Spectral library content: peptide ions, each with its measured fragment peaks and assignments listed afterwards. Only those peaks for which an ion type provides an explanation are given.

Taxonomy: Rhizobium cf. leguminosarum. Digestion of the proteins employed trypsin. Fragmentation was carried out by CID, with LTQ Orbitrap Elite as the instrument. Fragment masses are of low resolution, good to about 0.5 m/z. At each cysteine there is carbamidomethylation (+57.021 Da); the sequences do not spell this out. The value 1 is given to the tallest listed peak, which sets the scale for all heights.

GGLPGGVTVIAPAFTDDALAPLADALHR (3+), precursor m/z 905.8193
496.19(0.03) [y4]
520.18(0.02) [b7-H2O]
538.08(0.06) [b7]
639.17(0.02) [b8]
682.20(0.02) [y6]
720.26(0.06) [b9-H2O]
721.21(0.03) [b9-H2O isotope]
738.26(0.08) [b9]
739.17(0.03) [b9 isotope]
813.28(0.02) [y15++]
830.28(1.00) [y25+++]
851.36(0.06) [b10]
852.36(0.02) [b10 isotope]
892.36(0.19) [y8]
893.36(0.06) [y8 isotope]
897.38(0.03) [y17++]
922.45(0.06) [b11]
923.47(0.02) [b11 isotope]
932.94(0.22) [y18++]
963.39(0.07) [y9]
964.43(0.02) [y9 isotope]
989.98(0.46) [y19++]
1039.01(0.11) [y20++]
1076.52(0.03) [y10]
1089.52(0.33) [y21++]
1138.97(0.03) [y22++]
1147.44(0.02) [y11]
1167.61(0.05) [y23++]
1195.98(0.04) [y24++]
Chance of being right: 99%

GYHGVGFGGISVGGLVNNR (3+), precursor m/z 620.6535
403.01(0.30) [y3]
458.14(0.10) [y9++]
502.15(0.39) [y4]
503.00(0.08) [y4 isotope]
516.61(0.12) [b11++]
543.59(0.09) [y11++]
557.15(0.44) [b12-H2O++]
566.24(0.29) [b12++]
594.67(0.35) [b13++]
615.22(0.05) [y5]
655.29(0.04) [y6-NH3]
670.77(0.17) [b15-H2O++]
672.21(0.33) [y6]
673.34(0.07) [y6 isotope]
679.83(0.20) [b15++]
718.14(0.05) [b7]
729.33(1.00) [y7]
730.26(0.27) [y7 isotope]
786.35(0.06) [b17++]
828.44(0.06) [y8]
843.34(0.06) [b18++]
915.38(0.08) [y9]
916.36(0.04) [y9 isotope]
945.34(0.10) [b10]
946.35(0.07) [b10 isotope]
Chance of being right: 99%

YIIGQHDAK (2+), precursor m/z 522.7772
200.99(0.03) [y2-NH3]
217.99(0.18) [y2]
248.99(0.58) [a2]
277.00(0.33) [b2]
333.09(0.05) [y3]
384.64(0.49) [y7++]
390.21(0.04) [b3]
391.12(0.01) [b3 isotope]
441.18(0.09) [y8++]
470.18(0.08) [y4]
471.22(0.02) [y4 isotope]
513.75(0.09) [prec-H2O++]
598.21(0.05) [y5]
599.30(0.01) [y5 isotope]
637.28(0.04) [y6-H2O]
655.33(0.43) [y6]
656.21(0.12) [y6 isotope]
712.36(0.03) [b6]
713.30(0.01) [b6 isotope]
750.35(0.02) [y7-H2O]
751.45(0.01) [y7-H2O isotope]
768.38(1.00) [y7]
769.38(0.40) [y7 isotope]
827.45(0.33) [b7]
828.38(0.16) [b7 isotope]
898.41(0.04) [b8]
899.50(0.02) [b8 isotope]
Chance of being right: 99%

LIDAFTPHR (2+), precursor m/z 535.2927
198.97(0.23) [a2]
226.99(0.15) [b2]
312.10(0.03) [y2]
342.03(0.20) [b3]
409.10(0.44) [y3]
410.03(0.08) [y3 isotope]
413.09(0.19) [b4]
414.18(0.03) [b4 isotope]
422.10(0.36) [y7++]
478.65(0.08) [y8++]
510.16(0.47) [y4]
511.13(0.13) [y4 isotope]
526.12(0.50) [prec-H2O++]
560.19(0.07) [b5]
643.19(0.10) [b6-H2O]
644.24(0.03) [b6-H2O isotope]
657.22(0.43) [y5]
658.20(0.17) [y5 isotope]
661.26(0.19) [b6]
662.26(0.07) [b6 isotope]
728.33(0.24) [y6]
729.28(0.06) [y6 isotope]
826.26(0.04) [y7-NH3]
843.34(1.00) [y7]
844.23(0.40) [y7 isotope]
895.38(0.10) [b8]
896.27(0.03) [b8 isotope]
Chance of being right: 99%

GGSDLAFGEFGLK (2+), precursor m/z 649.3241
259.95(0.03) [y2]
298.91(0.07) [b4-H2O]
316.98(0.12) [b4 or y3]
402.06(0.13) [a5]
412.01(0.13) [b5-H2O]
429.99(0.25) [b5]
431.08(0.04) [b5 isotope]
464.08(0.32) [y4]
465.01(0.11) [y4 isotope]
483.09(0.23) [b6-H2O]
484.12(0.04) [b6-H2O isotope]
501.04(0.33) [b6]
502.03(0.07) [b6 isotope]
583.07(0.09) [y11-H2O++]
593.12(0.16) [y5]
594.20(0.04) [y5 isotope]
630.11(0.20) [b7-H2O]
640.11(0.41) [prec-H2O++]
705.12(0.06) [b8]
706.13(0.02) [b8 isotope]
797.22(1.00) [y7]
798.19(0.40) [y7 isotope]
816.12(0.06) [b9-H2O]
834.28(0.06) [b9]
835.24(0.02) [b9 isotope]
868.23(0.84) [y8]
869.30(0.23) [y8 isotope]
981.31(0.16) [y9]
982.35(0.07) [y9 isotope]
1020.21(0.03) [b11-H2O]
1038.20(0.03) [b11]
1133.33(0.03) [b12-H2O]
1134.30(0.02) [b12-H2O isotope]
1151.25(0.10) [b12]
Chance of being right: 99%

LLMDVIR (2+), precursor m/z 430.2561
174.97(0.02) [y1]
199.00(0.28) [a2]
226.99(0.36) [b2]
288.09(0.02) [y2]
317.08(0.03) [y5++]
358.09(0.03) [b3]
387.16(0.02) [y3]
421.11(0.05) [prec-H2O++]
473.16(0.02) [b4]
502.22(0.13) [y4]
503.19(0.03) [y4 isotope]
572.25(0.02) [b5]
633.23(1.00) [y5]
634.22(0.27) [y5 isotope]
685.29(0.02) [b6]
746.35(0.04) [y6]
747.35(0.02) [y6 isotope]
Chance of being right: 99%